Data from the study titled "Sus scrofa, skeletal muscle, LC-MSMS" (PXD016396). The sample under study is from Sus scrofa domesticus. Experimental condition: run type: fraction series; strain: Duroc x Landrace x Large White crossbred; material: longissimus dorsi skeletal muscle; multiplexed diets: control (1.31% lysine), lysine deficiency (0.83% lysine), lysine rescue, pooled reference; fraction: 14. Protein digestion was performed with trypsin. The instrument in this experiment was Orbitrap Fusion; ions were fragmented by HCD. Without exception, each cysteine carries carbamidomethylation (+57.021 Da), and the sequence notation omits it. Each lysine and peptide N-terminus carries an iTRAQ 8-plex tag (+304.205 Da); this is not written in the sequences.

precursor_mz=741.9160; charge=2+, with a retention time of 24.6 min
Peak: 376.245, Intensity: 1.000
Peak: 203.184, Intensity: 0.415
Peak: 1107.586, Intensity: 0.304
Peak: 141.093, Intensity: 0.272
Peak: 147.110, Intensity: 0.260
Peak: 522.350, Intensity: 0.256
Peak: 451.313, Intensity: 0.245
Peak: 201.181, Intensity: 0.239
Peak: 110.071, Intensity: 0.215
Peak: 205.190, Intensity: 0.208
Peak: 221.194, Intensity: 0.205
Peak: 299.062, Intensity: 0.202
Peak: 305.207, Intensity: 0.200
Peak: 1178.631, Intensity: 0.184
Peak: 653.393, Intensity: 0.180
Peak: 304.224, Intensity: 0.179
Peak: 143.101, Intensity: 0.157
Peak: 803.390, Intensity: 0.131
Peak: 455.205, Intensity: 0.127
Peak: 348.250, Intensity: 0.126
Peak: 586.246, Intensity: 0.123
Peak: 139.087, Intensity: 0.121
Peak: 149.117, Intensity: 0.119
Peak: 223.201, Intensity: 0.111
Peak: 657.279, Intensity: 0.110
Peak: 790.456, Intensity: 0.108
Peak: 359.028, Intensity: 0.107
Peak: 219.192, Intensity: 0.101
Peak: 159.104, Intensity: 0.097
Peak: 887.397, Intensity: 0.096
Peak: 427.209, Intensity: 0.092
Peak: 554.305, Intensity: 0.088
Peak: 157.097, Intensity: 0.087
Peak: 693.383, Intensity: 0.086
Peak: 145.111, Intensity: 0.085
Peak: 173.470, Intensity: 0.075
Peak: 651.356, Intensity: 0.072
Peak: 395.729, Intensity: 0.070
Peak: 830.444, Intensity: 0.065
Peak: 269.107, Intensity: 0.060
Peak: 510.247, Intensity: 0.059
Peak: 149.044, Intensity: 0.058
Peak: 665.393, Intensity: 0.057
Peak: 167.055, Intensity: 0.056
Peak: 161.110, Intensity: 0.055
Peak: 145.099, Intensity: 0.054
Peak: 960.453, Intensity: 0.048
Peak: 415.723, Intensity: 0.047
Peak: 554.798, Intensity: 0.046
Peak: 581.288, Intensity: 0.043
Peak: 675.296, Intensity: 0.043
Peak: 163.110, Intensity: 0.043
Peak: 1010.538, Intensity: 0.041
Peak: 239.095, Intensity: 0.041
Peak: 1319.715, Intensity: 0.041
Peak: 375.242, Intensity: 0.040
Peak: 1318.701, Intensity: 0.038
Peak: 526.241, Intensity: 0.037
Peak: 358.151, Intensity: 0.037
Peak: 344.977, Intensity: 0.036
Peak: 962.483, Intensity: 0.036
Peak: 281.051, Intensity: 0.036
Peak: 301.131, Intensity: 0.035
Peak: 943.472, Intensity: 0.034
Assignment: APGYHMAK 0.99
Share of listed intensity explained: 40%
Measured neutral mass: 1481.817 Da
Cleavage: one end was not made by the enzyme
Annotated peaks: 110.071 H immonium; 348.250 a1; 358.151 GYH internal; 376.245 b1; 395.729 y4(2+); 415.723 b5(2+); 451.313 y1; 455.205 PGYH internal; 522.350 y2; 554.305 y7(2+); 653.393 y3; 657.279 PGYHMA internal; 665.393 a4; 693.383 b4; 790.456 y4; 830.444 b5; 943.472 b6-H2O; 1010.538 y6; 1107.586 y7